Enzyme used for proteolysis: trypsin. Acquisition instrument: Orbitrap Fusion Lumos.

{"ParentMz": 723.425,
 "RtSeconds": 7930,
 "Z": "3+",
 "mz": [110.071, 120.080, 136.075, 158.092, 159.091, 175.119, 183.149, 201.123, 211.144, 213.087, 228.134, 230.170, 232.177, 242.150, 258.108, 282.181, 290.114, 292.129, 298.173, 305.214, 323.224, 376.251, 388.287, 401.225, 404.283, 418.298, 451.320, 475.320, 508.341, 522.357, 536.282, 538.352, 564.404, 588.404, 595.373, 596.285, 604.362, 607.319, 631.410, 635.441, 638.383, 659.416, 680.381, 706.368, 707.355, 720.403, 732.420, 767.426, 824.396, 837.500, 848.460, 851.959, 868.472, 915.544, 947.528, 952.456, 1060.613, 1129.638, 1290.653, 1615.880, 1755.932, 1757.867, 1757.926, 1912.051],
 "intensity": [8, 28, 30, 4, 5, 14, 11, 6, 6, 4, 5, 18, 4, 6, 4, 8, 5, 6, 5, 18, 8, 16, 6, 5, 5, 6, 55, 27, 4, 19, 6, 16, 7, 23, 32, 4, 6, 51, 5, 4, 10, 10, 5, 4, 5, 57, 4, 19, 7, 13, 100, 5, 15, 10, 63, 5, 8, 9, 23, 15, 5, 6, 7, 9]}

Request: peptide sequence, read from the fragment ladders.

A neutral mass of 2167.253 Da follows from the precursor at m/z 723.425 with charge 3+.

y series, read from the C-terminus, starting from water plus a proton (19.018):
y1 451.320: +432.302 = K(+304.21)
y2 538.352: +87.032 = S
y3 595.373: +57.021 = G
y5 837.500: +242.127 = a mass that would fit E + L/I
Remaining mass between the last y ion and MH+: 1330.76 = residues left unassigned

We read the b series from the N-terminus, starting from a proton (1.007):
b1 376.251: +375.244 = A with the terminal +304.21
b2 536.282: +160.031 = C(+57.02)
b3 607.319: +71.037 = A
b4 720.403: +113.084 = L/I
b5 848.460: +128.057 = Q
b6 947.528: +99.068 = V
b7 1060.613: +113.085 = L/I

Joining the ladders at b 1060.613 and y 837.500: 271.15 = residues left unassigned

Combined: (tmtpro)-AC(cam)ALQVL[gap 271.15][gap 242.127]GSK(tmtpro). These steps give only the mass of each gap. Each L may be isoleucine.

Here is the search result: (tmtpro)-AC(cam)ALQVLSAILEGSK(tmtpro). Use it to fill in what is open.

The gap of 271.15 is SAI, calculated 271.153.
The gap of 242.127 is LE, calculated 242.127.
Whole peptide: calculated 2167.253 Da, measured 2167.253.

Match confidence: very strong
Ions assigned:
mz,ion
201.123,int(LS)
228.134,int(QV)
242.150,int(LQ)
305.214,intact tag
376.251,b1
451.320,y1
536.282,b2
538.352,y2
595.373,y3
607.319,b3
720.403,b4
837.500,y5
848.460,b5
947.528,b6
1060.613,b7
1129.638,b8-H2O